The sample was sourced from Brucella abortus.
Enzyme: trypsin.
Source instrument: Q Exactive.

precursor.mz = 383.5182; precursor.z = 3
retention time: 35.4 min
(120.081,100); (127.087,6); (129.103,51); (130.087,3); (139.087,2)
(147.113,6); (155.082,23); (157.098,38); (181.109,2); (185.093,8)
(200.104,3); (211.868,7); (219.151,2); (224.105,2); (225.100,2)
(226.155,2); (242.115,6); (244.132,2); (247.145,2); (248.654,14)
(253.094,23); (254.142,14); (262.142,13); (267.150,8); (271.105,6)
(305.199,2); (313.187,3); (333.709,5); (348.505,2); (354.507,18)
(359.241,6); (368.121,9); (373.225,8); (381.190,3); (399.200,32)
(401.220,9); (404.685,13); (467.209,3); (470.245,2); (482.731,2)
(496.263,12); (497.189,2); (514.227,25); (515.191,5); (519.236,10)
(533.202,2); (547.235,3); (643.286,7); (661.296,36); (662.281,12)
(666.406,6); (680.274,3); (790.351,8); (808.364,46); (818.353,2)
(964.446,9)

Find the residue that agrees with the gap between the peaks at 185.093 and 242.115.
The gap equals 57.022 and corresponds to glycine (G), which has a residue mass of 57.021.

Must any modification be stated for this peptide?
Negative.

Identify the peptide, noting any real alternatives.
SPGVFFDHDK (secure, 99%)

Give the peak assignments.
- Imm-F, 120.081
- y1-H2O, 129.103
- y6, 808.364
- a2, 157.098
- y5, 661.296
- y3, 399.200
- y4, 514.227
- DH internal, 253.094
- PG internal, 155.082
- y9³⁺, 354.507
- y6²⁺, 404.685
- y2, 262.142
- PGVF internal, 401.220
- DHD internal, 368.121
- b2, 185.093
- y6-H2O, 790.351
- y5-H2O, 643.286
- y1, 147.113
- b3, 242.115
- PG-CO internal, 127.087
- FDHD internal, 515.191
- y3²⁺, 200.104
- y3-H2O, 381.190
- y1-NH3, 130.087
- FFDH internal, 547.235
- VF-CO internal, 219.151
- y8²⁺, 482.731
- y2-H2O, 244.132
- DH-CO internal, 225.100
- b5-H2O, 470.245
- VF internal, 247.145
- b3-H2O, 224.105